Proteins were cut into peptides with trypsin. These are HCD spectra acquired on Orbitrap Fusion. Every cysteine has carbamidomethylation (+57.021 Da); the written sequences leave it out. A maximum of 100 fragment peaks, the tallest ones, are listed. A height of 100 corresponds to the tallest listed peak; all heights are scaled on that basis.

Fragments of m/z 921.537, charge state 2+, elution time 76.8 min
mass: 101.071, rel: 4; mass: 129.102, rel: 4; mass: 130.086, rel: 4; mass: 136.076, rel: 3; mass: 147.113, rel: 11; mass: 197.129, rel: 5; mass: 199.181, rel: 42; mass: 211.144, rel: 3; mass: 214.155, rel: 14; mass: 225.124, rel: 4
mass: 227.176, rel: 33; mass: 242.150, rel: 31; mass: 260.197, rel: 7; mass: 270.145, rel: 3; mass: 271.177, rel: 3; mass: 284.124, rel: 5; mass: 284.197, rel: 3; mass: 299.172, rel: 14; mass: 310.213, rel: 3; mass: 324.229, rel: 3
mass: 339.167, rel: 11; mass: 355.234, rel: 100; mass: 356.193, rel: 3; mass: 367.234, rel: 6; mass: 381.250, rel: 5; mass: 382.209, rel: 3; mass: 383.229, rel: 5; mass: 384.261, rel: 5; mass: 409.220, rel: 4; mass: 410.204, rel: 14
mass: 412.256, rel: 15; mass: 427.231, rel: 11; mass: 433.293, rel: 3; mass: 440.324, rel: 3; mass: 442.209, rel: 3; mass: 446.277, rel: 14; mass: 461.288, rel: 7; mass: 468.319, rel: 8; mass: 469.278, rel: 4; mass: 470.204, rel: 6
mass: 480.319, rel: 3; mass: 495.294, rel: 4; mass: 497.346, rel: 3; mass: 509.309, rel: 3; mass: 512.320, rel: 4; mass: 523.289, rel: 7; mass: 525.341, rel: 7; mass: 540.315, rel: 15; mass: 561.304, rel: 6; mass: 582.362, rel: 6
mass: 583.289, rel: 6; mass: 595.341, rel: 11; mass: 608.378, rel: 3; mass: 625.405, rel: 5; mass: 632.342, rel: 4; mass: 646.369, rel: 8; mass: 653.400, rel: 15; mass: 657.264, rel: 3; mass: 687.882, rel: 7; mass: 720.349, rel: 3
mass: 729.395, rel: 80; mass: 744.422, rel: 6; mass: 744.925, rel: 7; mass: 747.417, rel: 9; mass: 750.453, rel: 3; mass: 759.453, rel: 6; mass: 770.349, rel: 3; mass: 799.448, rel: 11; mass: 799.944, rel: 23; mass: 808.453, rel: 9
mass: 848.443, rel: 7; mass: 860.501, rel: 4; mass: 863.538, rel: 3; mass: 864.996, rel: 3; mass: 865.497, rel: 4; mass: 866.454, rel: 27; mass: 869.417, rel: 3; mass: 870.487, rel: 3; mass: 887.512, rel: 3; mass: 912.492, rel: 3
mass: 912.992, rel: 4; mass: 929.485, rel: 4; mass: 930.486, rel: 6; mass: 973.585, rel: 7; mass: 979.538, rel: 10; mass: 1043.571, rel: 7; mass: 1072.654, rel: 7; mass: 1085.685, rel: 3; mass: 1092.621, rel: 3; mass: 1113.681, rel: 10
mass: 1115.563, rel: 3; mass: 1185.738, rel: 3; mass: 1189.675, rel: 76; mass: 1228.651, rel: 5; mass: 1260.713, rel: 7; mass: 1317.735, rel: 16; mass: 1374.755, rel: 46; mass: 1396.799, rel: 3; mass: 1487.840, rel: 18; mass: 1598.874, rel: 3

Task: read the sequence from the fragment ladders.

Given a precursor m/z of 921.537 and a charge of 2+, the neutral mass equals 1841.059 Da.

y ladder (C-terminus first), start = water + proton (19.018):
y1 147.113: +128.095 = K
y2 260.197: +113.084 = L/I
y3 446.277: +186.080 = W
y4 561.304: +115.027 = D
y5 632.342: +71.038 = A
y6 729.395: +97.053 = P
y7 866.454: +137.059 = H
y8 979.538: +113.084 = L/I
y9 1092.621: +113.083 = L/I
y10 1189.675: +97.054 = P
y11 1260.713: +71.038 = A
y12 1317.735: +57.022 = G
y13 1374.755: +57.020 = G
y14 1487.840: +113.085 = L/I
MH+ - last y ion: 354.23 = residues not identified by this step

Start at 1.007 (a proton) and follow the b series from the N-terminus:
b2 227.176: +226.169 = possibly L/I + L/I
b3 355.234: +128.058 = Q
b4 468.319: +113.085 = L/I
b5 525.341: +57.022 = G
b6 582.362: +57.021 = G
b7 653.400: +71.038 = A
b8 750.453: +97.053 = P
b9 863.538: +113.085 = L/I
b11 1113.681: +250.143 = possibly H + L/I (order not shown)
b? 1396.799: +283.118 = possibly P + W (order not shown)
MH+ - H2O - last b ion: 427.26 = residues not identified by this step

Putting the steps together: <gap 226.169>QLGGAPLLHPADWLK. This is not a full sequence. Any L could be I.

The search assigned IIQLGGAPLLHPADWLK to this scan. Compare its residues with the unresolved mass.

226.169: II, 226.168 by calculation
Peptide mass: 1841.056 Da (calculated).

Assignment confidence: very strong
Annotation:
ion	m/z
y1	147.113
y2	260.197
y3	446.277
y4	561.304
y5	632.342
y6	729.395
y7	866.454
y8	979.538
y9	1092.621
y10	1189.675
y10++	595.341
y11	1260.713
y12	1317.735
y13	1374.755
y13++	687.882
y14	1487.840
y14++	744.422
y15++	808.453
y16++	864.996
b2	227.176
b3	355.234
b4	468.319
b5	525.341
b6	582.362
b7	653.400
b8	750.453
b9	863.538
b11	1113.681
b14	1396.799
y1-H2O	129.102
y1-NH3	130.086
y7-H2O	848.443
y15-NH3	1598.874
y15-H2O++	799.448
y15-NH3++	799.944
a2	199.181
a4	440.324
a5	497.346
a7	625.405
a11	1085.685
int(PL)	211.144
int(IQ-CO)	214.155
int(IQ)	242.150
int(PAD)	284.124
int(QLG)	299.172
int(PLL)	324.229
int(QLGG)	356.193
int(IQLG)	412.256
int(PLLH)	461.288
int(PADW)	470.204
int(PADWL)	583.289
Imm-Q	101.071
y14++ 13C	744.925
y16++ 13C	865.497